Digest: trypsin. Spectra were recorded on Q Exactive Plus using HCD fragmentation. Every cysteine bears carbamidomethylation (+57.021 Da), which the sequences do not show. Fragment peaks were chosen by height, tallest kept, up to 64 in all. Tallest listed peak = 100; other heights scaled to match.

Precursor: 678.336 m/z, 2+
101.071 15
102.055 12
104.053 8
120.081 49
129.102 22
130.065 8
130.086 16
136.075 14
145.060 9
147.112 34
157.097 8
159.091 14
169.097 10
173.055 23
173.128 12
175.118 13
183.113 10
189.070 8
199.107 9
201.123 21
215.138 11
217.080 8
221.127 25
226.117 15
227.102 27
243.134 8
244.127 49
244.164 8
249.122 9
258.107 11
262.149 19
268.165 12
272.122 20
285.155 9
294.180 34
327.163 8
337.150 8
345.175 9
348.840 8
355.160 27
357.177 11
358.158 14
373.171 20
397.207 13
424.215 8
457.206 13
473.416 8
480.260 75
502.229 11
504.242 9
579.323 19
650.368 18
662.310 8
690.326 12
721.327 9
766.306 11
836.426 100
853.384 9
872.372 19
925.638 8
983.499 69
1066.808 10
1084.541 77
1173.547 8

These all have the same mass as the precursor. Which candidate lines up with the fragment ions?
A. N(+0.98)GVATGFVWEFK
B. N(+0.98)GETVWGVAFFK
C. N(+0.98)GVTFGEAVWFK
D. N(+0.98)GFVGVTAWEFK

Option: C; peptide: N(+0.98)GVTFGEAVWFK. Matched b and y fragment ions: 5 for A, 3 for B, 11 for C and 3 for D.

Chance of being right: 98%
Peak assignments: 147.112 = y1 +K; 294.180 = y2 +F; 480.260 = y3 +W; 579.323 = y4 +V; 650.368 = y5 +A; 836.426 = y7 +GE; 983.499 = y8 +F; 1084.541 = y9 +T; 173.055 = b2 +N(+0.98)G; 272.122 = b3 +V; 373.171 = b4 +T; 129.102 = y1-18; 130.086 = y1-17; 355.160 = b4-18; 502.229 = b5-18; 145.060 = a2; 244.127 = a3; 345.175 = a4; 157.097 = int(GV); 173.128 = int(VT-28); 183.113 = int(VT-18); 201.123 = int(VT); 221.127 = int(TF-28); 249.122 = int(TF); 258.107 = int(GEA); 357.177 = int(GEAV); 102.055 = E immonium; 120.081 = F immonium; 159.091 = W immonium